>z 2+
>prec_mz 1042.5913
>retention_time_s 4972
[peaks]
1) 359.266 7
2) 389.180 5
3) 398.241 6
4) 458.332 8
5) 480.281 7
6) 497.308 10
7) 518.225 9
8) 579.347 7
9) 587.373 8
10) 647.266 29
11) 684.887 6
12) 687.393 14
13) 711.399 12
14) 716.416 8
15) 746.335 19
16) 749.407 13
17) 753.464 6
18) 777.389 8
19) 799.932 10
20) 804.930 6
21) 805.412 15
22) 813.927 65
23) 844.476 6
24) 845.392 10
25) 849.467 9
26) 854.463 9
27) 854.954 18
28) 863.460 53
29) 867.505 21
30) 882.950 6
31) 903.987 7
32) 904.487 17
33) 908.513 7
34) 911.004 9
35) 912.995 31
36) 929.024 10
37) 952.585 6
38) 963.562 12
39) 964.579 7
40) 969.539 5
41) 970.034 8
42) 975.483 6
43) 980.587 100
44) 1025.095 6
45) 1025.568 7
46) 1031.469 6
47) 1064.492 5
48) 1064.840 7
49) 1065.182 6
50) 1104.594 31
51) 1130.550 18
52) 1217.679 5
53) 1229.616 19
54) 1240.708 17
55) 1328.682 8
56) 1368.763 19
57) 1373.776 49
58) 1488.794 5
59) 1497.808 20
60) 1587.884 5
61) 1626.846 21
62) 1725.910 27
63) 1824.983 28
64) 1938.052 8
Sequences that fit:
- NLGLVVDRLPYQEEVVIK (confidence 99%)
Molecular formula: C95H158N24O28; Precursor error: +0.1 ppm; Share of listed intensity explained: 83%; Bond coverage: 14 of 17; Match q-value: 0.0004
Fragment annotation: {"980.587": "b9", "813.927": "b14^2", "863.460": "b15^2", "1373.776": "y11", "1104.594": "y9", "912.995": "b16^2", "647.266": "int. PYQEE", "1824.983": "b16", "1725.910": "b15", "1626.846": "b14", "867.505": "b8", "1497.808": "b13", "746.335": "int. PYQEEV", "1368.763": "b12", "854.954": "b15-17^2", "904.487": "b16-17^2", "1240.708": "b11", "805.412": "b14-17^2", "687.393": "y11^2", "749.407": "b13^2", "711.399": "b7", "963.562": "b9-17", "497.308": "b5", "929.024": "y16^2", "854.463": "b15-18^2", "518.225": "int. PYQE", "458.332": "y4", "587.373": "y5", "970.034": "b17^2 M+1", "1938.052": "b17", "716.416": "y6", "480.281": "b5-17", "359.266": "y3", "903.987": "b16-18^2", "579.347": "b6-17", "398.241": "b4", "804.930": "b14-18^2", "684.887": "b12^2", "844.476": "y7", "389.180": "int. PYQ", "1217.679": "y10", "1488.794": "y12", "969.539": "b17^2", "1587.884": "y13"}

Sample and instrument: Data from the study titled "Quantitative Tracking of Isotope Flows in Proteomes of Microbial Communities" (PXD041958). Chemoautotrophic acid mine drainage biofilms grown in laboratory bioreactors with (15NH4)2SO4 as nitrogen source; whole-cell protein extract digested and analysed by LC-MS/MS on an LTQ Orbitrap Velos with Orbitrap MS2. Experimental condition: organism: acid mine drainage microbial community; material: biofilm; time: time point 0; setting: laboratory bioreactor, 40 °C, aerobic. The protein sample was treated with trypsin for digestion. Fragmentation by CID; spectra measured on LTQ Orbitrap Velos.